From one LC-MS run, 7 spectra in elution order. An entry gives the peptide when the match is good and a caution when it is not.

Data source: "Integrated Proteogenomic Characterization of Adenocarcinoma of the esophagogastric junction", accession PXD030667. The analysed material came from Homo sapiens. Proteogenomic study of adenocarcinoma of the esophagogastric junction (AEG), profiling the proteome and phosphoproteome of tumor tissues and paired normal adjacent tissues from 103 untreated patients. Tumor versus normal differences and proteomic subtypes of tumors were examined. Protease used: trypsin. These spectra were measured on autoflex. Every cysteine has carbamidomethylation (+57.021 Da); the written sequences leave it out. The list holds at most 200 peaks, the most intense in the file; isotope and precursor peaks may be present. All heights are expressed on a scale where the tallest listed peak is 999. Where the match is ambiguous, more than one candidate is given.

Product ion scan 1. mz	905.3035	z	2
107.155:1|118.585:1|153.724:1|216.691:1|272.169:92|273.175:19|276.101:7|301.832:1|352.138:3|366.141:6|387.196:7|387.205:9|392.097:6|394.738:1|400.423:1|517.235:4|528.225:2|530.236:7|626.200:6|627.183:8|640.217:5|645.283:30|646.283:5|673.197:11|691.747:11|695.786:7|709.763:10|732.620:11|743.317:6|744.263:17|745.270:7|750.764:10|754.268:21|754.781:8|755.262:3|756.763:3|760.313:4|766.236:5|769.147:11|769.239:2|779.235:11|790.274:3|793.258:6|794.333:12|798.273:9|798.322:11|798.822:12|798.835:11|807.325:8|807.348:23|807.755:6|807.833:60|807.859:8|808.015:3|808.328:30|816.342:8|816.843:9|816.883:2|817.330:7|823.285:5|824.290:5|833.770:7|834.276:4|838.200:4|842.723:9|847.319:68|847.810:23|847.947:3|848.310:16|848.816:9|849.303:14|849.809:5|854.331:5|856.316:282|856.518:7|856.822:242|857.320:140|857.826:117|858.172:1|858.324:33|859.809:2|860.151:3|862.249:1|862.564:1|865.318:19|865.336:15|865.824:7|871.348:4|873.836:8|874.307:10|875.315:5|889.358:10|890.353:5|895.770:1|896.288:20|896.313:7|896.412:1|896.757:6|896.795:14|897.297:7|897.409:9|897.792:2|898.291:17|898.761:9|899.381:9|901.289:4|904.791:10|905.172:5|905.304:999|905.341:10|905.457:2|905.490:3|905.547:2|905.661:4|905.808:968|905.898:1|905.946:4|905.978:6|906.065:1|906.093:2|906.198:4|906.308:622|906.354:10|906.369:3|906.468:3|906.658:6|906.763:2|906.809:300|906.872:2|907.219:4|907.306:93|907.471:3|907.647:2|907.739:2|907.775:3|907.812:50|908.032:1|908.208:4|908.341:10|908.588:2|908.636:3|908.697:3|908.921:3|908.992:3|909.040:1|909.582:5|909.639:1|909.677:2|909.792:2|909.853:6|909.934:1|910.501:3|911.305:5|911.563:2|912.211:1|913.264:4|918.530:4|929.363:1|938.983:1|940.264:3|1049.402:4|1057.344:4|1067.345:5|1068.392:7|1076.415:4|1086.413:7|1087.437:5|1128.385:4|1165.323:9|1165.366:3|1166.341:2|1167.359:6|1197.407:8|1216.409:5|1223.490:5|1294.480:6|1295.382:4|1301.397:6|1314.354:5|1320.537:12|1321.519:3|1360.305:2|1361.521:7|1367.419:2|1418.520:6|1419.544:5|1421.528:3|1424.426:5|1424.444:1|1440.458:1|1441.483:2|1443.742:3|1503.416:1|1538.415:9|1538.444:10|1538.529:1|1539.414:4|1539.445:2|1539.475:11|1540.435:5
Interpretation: HSS(ph)PHQS(ph)EDEEDPR [almost certain]
Mods: phosphorylation on S3 and phosphorylation on S7; Backbone bonds with an ion: 9 of 13; Species: Homo sapiens
Identified fragments: 905.304 = parent 2+, 856.316 = parent-H3PO4 2+, 856.822 = parent-H3PO4 2+ 13C, 857.320 = parent-H3PO4 2+ 13C2, 857.826 = parent-H3PO4 2+ 13C3, 272.169 = y_2, 645.283 = y_5, 754.268 = b_6, 273.175 = y_2 13C, 744.263 = y_12-H3PO4 2+, 1320.537 = y_11-H3PO4, 709.763 = y_11 2+, 889.358 = y_7, 1538.444 = b_12, 1165.323 = b_9, 1086.413 = y_9-H3PO4, 896.313 = parent-H2O 2+, 387.196 = y_3, 1418.520 = y_11, 392.097 = b_3, 626.200 = b_5, 1167.359 = y_9-NH3, 793.258 = y_12 2+, 823.285 = b_7-H3PO4, 646.283 = y_5 13C, 1067.345 = b_9-H3PO4, 824.290 = b_7-H3PO4 13C, 1223.490 = y_10-H3PO4, 760.313 = y_6, 871.348 = y_7-H2O, 1539.445 = b_12 13C, 528.225 = b_5-H3PO4, 1440.458 = b_12-H3PO4

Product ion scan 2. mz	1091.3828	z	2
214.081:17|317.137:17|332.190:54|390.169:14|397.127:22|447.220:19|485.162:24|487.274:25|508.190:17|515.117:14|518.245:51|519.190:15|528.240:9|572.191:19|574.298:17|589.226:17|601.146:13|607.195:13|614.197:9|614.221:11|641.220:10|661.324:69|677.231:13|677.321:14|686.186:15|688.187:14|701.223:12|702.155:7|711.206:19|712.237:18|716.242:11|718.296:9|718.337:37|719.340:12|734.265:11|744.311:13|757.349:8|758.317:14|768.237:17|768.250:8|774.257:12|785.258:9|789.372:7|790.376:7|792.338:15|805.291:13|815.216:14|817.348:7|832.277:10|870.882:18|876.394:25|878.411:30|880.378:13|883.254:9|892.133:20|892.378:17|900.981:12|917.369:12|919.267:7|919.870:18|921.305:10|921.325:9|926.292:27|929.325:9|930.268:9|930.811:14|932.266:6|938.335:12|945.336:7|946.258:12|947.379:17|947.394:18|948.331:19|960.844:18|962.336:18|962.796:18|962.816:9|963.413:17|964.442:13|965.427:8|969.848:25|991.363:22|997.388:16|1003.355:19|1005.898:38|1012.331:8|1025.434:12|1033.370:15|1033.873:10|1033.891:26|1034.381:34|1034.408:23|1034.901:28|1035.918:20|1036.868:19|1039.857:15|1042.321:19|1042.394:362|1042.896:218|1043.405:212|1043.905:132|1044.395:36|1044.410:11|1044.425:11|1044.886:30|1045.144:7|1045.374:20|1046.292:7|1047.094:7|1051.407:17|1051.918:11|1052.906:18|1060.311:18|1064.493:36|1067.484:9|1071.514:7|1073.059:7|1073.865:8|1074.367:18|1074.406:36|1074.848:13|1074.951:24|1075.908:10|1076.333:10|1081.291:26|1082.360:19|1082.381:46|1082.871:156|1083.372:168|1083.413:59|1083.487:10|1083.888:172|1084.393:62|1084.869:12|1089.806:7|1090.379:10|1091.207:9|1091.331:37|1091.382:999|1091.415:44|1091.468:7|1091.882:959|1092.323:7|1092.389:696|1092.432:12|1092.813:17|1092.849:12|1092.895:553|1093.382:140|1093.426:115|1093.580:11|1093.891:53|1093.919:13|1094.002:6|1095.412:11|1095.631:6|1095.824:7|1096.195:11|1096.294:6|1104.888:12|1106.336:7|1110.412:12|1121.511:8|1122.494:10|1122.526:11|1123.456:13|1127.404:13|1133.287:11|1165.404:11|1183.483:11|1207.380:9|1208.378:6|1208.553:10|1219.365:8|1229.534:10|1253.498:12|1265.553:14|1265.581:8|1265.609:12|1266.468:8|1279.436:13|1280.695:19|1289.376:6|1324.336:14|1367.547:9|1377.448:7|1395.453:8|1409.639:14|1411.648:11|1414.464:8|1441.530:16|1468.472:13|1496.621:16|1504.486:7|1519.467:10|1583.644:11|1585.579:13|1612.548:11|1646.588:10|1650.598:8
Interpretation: CRSDS(ph)EDECSTQEADGQK [more likely than not]; else CRS(ph)DSEDECSTQEADGQK [less likely]
Identified fragments, assuming the first: 1091.382 = parent 2+, 1091.882 = parent 2+ 13C, 1092.389 = parent 2+ 13C2, 1042.394 = parent-H3PO4 2+, 1042.896 = parent-H3PO4 2+ 13C, 1043.405 = parent-H3PO4 2+ 13C2, 1083.372 = parent-NH3 2+ 13C, 1082.871 = parent-NH3 2+, 1043.905 = parent-H3PO4 2+ 13C3, 332.190 = y_3, 518.245 = y_5, 1082.381 = parent-H2O 2+, 876.394 = y_8, 447.220 = y_4, 768.237 = b_12 2+, 963.413 = y_9, 317.137 = b_2, 686.186 = b_5, 519.190 = b_4, 815.216 = b_6, 758.317 = y_7-NH3, 1123.456 = y_10, 832.277 = y_14 2+, 1367.547 = y_12, 930.268 = b_7, 757.349 = y_7-H2O

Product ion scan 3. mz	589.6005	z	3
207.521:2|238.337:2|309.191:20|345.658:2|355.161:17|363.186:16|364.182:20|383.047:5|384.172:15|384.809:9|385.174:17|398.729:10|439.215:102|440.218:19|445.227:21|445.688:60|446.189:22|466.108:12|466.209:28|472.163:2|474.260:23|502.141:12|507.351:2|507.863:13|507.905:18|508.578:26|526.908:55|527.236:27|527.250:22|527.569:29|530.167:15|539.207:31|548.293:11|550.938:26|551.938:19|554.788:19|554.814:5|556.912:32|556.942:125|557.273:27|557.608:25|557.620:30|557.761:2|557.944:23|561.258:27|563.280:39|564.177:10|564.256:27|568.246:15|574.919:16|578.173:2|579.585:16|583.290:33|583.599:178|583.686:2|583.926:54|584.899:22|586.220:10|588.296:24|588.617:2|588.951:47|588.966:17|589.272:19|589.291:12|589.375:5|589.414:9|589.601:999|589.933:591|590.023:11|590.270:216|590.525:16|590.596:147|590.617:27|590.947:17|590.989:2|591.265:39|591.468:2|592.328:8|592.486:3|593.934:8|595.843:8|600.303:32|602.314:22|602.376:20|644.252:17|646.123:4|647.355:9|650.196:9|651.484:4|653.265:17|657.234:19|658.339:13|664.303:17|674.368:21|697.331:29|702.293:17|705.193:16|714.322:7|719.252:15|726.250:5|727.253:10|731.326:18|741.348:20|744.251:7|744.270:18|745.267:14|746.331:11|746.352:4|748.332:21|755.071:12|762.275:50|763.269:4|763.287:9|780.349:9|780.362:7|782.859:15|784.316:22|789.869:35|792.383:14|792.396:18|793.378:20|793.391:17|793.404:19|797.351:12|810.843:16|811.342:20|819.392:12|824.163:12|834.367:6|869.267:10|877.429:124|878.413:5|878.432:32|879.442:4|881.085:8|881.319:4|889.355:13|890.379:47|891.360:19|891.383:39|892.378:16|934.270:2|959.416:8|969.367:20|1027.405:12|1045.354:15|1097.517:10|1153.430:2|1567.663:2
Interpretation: STGHT(ph)PTKPSGSSVSEK [about even]; else S(ph)TGHTPTKPSGSSVSEK [less likely]; else ST(ph)GHTPTKPSGSSVSEK [less likely]
Species: Homo sapiens
Identified fragments, assuming the first: 589.601 = parent 3+, 589.933 = parent 3+ 13C, 590.270 = parent 3+ 13C2, 583.599 = parent-H2O 3+, 556.942 = parent-H3PO4 3+, 877.429 = y_9, 439.215 = y_9 2+, 445.688 = b_8 2+, 526.908 = y_15 3+, 583.926 = parent-NH3 3+, 762.275 = b_7, 890.379 = b_8, 891.383 = b_8 13C, 789.869 = y_15 2+, 878.432 = y_9 13C, 697.331 = b_15-H3PO4 2+, 466.209 = b_5-H3PO4, 557.273 = parent-H3PO4 3+ 13C, 557.608 = parent-H3PO4 3+ 13C2, 557.944 = parent-H3PO4 3+ 13C3, 446.189 = b_8 2+ 13C, 602.314 = y_12 2+, 445.227 = y_4-NH3, 811.342 = b_16 2+ 13C, 744.270 = b_7-H2O, 792.396 = b_8-H3PO4, 653.265 = b_13 2+, 664.303 = b_7-H3PO4, 892.378 = b_8 13C2, 810.843 = b_16 2+, 363.186 = y_3, 745.267 = b_7-H2O 13C, 746.331 = b_15 2+, 564.177 = b_5, 780.362 = y_8, 879.442 = y_9 13C2

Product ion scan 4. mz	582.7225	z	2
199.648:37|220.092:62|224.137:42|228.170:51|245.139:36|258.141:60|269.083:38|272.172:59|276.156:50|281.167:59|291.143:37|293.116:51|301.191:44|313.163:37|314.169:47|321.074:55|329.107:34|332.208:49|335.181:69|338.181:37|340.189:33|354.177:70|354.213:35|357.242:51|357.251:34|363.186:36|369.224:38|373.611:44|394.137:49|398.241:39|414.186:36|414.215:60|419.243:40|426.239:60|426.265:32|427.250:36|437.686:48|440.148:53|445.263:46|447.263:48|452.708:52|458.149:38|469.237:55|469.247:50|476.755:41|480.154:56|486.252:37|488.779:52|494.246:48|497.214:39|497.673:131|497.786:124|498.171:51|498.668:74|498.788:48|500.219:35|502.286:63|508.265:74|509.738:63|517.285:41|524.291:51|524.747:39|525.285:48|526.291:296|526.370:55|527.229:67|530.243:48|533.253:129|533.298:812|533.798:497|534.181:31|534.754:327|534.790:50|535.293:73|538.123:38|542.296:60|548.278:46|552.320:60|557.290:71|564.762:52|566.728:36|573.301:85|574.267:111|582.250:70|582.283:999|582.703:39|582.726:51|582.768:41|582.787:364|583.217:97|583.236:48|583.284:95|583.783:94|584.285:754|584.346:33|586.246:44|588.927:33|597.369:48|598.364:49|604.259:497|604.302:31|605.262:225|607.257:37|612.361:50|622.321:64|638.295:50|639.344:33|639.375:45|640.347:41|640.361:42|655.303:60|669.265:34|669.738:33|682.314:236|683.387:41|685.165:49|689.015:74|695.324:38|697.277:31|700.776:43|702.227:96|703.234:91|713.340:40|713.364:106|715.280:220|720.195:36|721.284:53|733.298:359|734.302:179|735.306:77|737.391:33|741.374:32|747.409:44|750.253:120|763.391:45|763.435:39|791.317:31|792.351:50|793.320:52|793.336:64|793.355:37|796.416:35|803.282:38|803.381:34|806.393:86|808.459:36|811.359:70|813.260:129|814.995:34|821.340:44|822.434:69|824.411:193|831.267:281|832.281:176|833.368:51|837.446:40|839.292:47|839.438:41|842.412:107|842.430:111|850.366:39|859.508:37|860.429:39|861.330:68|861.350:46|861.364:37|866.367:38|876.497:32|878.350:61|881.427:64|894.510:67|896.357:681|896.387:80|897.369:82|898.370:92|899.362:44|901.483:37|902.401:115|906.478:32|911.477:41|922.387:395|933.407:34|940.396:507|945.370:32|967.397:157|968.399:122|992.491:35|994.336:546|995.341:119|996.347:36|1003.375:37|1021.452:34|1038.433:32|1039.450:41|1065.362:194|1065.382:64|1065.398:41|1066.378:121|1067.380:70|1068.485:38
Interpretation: VAYEGSDS(ph)EK [about even]; else VAYEGS(ph)DSEK [about even]
Species: Homo sapiens
Identified fragments, assuming the first: 896.357 = y_8-H3PO4, 994.336 = y_8, 604.259 = y_6-H3PO4, 733.298 = y_7-H3PO4, 831.267 = y_7, 605.262 = y_6-H3PO4 13C, 734.302 = y_7-H3PO4 13C, 967.397 = y_9-H3PO4, 497.673 = y_8 2+, 813.260 = y_7-H2O, 968.399 = y_9-H3PO4 13C, 995.341 = y_8 13C, 702.227 = y_6, 735.306 = y_7-H3PO4 13C2, 1065.382 = y_9, 258.141 = y_2-H2O, 582.726 = parent 2+, 498.171 = y_8 2+ 13C, 276.156 = y_2, 996.347 = y_8 13C2, 791.317 = b_8-H3PO4

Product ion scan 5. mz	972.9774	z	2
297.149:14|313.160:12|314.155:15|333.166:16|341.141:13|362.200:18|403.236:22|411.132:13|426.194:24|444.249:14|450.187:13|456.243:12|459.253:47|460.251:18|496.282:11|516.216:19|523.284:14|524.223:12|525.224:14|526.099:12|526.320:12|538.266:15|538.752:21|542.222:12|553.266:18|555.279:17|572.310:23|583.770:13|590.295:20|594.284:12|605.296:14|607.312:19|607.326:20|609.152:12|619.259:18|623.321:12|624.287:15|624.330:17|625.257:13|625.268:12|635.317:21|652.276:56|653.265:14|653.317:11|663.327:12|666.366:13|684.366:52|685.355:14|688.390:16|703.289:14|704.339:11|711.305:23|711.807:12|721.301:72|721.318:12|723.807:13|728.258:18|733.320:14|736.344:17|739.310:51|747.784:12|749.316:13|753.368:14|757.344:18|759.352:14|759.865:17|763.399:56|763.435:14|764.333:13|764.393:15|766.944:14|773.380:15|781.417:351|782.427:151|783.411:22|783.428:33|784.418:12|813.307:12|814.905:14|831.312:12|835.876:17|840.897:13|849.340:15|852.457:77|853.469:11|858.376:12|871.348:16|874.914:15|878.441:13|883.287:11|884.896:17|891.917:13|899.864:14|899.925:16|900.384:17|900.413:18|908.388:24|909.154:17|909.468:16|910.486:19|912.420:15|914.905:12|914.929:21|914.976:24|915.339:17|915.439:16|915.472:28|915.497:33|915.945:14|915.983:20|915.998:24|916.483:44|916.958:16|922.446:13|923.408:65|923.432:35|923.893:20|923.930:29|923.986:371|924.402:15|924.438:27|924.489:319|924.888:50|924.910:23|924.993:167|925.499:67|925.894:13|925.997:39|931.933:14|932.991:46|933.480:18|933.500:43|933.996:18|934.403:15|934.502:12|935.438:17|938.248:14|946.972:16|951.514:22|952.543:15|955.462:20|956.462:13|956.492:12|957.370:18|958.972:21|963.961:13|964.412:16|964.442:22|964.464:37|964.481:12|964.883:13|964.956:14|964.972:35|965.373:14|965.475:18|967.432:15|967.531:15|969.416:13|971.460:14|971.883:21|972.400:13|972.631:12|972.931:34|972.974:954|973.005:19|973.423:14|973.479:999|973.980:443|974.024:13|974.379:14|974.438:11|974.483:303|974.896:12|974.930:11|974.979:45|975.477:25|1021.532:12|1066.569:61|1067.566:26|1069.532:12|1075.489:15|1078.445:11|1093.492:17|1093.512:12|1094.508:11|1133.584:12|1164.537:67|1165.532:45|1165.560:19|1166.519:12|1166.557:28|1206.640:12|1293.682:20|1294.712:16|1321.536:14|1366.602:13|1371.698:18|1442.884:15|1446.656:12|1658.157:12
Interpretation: RSS(ph)LQSPASVAPPQGPGTK [about even]; else RS(ph)SLQSPASVAPPQGPGTK [less likely]; else RSSLQS(ph)PASVAPPQGPGTK [less likely]
Species: Homo sapiens
Identified fragments, assuming the first: 973.479 = parent 2+ 13C, 972.974 = parent 2+, 973.980 = parent 2+ 13C2, 923.986 = parent-H3PO4 2+, 781.417 = y_8, 924.489 = parent-H3PO4 2+ 13C, 924.993 = parent-H3PO4 2+ 13C2, 782.427 = y_8 13C, 852.457 = y_9, 721.301 = b_6-H2O, 925.499 = parent-H3PO4 2+ 13C3, 1164.537 = b_11, 1066.569 = b_11-H3PO4, 652.276 = b_5, 763.399 = y_8-H2O, 684.366 = y_7, 739.310 = b_6, 459.253 = y_5, 1165.532 = b_11 13C, 964.464 = parent-NH3 2+, 783.428 = y_8 13C2, 1067.566 = b_11-H3PO4 13C, 951.514 = y_10, 1293.682 = y_14, 1093.492 = b_10, 899.925 = b_18 2+, 1075.489 = b_10-H2O, 764.393 = y_8-NH3, 624.287 = a_5, 523.284 = internal PASVAP, 666.366 = y_7-H2O, 840.897 = b_17-NH3 2+, 963.961 = parent-H2O 2+, 411.132 = b_3, 1021.532 = y_11-NH3, 313.160 = b_3-H3PO4, 524.223 = b_4, 1206.640 = y_13

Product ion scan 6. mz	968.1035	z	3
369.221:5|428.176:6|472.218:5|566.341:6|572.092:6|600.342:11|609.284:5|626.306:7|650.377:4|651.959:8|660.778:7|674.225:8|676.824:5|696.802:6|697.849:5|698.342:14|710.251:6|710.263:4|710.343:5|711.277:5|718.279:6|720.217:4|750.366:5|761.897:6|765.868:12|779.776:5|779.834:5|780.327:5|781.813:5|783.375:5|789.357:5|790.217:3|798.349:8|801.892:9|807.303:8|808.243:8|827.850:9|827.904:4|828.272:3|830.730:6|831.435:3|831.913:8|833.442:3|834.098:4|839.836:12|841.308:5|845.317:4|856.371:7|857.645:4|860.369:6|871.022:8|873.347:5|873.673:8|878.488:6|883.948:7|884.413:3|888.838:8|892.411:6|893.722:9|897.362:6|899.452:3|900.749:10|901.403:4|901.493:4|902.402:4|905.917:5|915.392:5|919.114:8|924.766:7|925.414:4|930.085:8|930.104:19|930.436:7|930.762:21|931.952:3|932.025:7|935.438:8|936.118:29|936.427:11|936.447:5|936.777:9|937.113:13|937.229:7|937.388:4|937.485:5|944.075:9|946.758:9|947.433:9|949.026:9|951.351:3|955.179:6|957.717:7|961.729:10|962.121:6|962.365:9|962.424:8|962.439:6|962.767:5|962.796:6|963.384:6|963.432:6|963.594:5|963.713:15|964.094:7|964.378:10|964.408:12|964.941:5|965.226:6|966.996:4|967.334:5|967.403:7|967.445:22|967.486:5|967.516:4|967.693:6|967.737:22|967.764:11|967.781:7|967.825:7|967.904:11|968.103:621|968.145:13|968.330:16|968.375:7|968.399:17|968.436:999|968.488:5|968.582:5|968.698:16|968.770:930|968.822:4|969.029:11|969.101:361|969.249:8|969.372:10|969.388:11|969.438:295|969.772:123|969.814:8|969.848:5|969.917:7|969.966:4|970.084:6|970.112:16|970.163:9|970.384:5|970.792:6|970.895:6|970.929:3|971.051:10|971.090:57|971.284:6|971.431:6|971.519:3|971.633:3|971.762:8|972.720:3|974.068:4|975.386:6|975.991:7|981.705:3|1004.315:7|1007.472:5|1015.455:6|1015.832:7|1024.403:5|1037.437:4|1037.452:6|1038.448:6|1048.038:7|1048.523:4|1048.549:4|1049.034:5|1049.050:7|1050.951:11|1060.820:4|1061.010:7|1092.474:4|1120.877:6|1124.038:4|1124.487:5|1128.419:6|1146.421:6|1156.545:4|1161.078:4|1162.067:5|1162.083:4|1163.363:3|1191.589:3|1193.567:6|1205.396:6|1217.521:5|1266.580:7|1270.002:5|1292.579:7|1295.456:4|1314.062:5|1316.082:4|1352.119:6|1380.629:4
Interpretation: DSPDS(ph)PEPPNKKPLVEM(ox)DETPQVEK [less likely]; else DS(ph)PDSPEPPNKKPLVEM(ox)DETPQVEK [less likely]
Identified fragments, assuming the first: 968.103 = parent 3+, 765.868 = y_13 2+, 600.342 = y_5, 900.749 = y_23 3+, 807.303 = b_8-H3PO4, 935.438 = parent-H3PO4 3+, 808.243 = b_7, 1049.050 = y_18 2+ 13C2, 1048.038 = y_18 2+, 710.251 = b_7-H3PO4, 962.439 = parent-NH3 3+, 962.121 = parent-H2O 3+, 1314.062 = b_23 2+, 905.917 = b_16 2+, 962.767 = parent-NH3 3+ 13C, 1092.474 = y_9, 1161.078 = y_20 2+, 1048.549 = y_18 2+ 13C, 790.217 = b_7-H2O

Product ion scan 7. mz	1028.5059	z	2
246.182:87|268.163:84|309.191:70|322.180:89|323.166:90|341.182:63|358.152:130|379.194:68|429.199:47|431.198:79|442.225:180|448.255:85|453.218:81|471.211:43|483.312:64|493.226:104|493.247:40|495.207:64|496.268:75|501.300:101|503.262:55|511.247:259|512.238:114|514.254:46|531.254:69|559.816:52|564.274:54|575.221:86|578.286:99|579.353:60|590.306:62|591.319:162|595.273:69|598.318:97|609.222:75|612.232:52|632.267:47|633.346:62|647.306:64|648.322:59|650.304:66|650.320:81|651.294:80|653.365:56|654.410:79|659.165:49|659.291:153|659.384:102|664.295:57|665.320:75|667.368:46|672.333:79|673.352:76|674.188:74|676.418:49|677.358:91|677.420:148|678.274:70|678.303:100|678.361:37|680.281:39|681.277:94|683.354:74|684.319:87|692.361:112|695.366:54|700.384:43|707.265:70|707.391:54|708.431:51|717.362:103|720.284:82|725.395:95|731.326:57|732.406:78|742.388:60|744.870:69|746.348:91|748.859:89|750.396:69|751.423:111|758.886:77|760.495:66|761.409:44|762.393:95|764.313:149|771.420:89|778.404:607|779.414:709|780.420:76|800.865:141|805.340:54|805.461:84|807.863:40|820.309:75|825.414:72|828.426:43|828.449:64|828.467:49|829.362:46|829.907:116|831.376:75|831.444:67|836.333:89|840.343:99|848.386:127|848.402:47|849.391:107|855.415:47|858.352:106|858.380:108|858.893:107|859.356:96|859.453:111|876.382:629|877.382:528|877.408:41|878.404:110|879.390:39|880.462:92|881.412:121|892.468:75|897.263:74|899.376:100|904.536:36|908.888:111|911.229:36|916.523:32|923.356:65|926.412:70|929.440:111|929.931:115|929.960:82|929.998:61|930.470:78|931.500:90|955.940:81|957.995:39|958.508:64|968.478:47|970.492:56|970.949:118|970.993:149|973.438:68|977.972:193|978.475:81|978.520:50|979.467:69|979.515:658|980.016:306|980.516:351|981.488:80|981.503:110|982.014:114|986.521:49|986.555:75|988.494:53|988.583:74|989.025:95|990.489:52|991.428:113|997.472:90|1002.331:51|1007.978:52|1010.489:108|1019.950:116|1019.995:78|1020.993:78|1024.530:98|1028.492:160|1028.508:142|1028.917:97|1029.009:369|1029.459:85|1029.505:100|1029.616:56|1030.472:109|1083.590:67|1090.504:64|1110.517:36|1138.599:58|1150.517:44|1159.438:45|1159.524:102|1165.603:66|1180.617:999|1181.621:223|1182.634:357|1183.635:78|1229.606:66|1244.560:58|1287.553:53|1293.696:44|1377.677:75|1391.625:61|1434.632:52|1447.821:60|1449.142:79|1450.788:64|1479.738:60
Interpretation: TPKDS(ph)PGIPPSAGAHQLFR [almost certain]
Mods: phosphorylation on S5; Backbone bonds with an ion: 12 of 18; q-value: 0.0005; Species: Homo sapiens
Identified fragments: 1180.617 = y_11, 979.515 = parent-H3PO4 2+, 876.382 = b_8, 778.404 = b_8-H3PO4, 877.382 = b_8 13C, 980.516 = parent-H3PO4 2+ 13C2, 980.016 = parent-H3PO4 2+ 13C, 511.247 = b_5-H3PO4, 1181.621 = y_11 13C, 977.972 = y_18 2+, 442.225 = b_4, 1028.492 = parent 2+, 848.386 = a_8, 929.440 = y_17 2+, 858.380 = b_8-H2O, 849.391 = a_8 13C, 858.893 = b_17-H2O 2+, 880.462 = y_17-H3PO4 2+, 322.180 = y_2, 771.420 = y_6, 268.163 = internal PGI, 978.475 = y_18 2+ 13C, 1019.995 = parent-NH3 2+, 758.886 = y_15-H3PO4 2+, 609.222 = b_5, 665.320 = b_7-H3PO4, 683.354 = y_5-NH3, 309.191 = b_3-H2O, 973.438 = b_9, 828.449 = y_7, 341.182 = internal PKD, 986.521 = y_9, 1293.696 = y_12, 700.384 = y_5